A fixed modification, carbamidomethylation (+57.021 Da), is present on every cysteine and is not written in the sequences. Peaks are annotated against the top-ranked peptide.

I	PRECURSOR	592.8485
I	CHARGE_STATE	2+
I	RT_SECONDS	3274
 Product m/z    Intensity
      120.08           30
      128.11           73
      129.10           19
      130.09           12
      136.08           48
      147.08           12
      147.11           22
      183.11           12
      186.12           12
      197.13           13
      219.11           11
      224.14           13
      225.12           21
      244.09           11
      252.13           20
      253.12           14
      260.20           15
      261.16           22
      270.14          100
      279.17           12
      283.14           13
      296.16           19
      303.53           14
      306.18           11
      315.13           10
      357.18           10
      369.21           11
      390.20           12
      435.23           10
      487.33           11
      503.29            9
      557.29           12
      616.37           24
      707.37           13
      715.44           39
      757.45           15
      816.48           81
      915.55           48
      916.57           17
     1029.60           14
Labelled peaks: y1 (147.11); y2 (260.20); y4 (487.33); y5 (616.37); y6 (715.44); y7 (816.48); y8 (915.55); y9 (1029.60); b2 (270.14); b3 (369.21); y1-H2O (129.10); y1-NH3 (130.09); b2-H2O (252.13); b2-NH3 (253.12); a1 (128.11); internal-VEQ (357.18)
First choice: [Acetyl]-LNVTVEQVIK (0.55); else another sequence or form (0.45)
Neutral mass: 1183.682 Da

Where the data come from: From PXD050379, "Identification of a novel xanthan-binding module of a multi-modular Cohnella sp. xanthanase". Taxonomy: Cohnella sp. Sample conditions: strain: 56 VKM B-36720; genome: JAZDQE000000000; material: culture supernatant (secretome); extract: in-gel tryptic digest. Peptides were generated by digestion with trypsin. The instrument in this experiment was Q Exactive HF; ions were fragmented by HCD.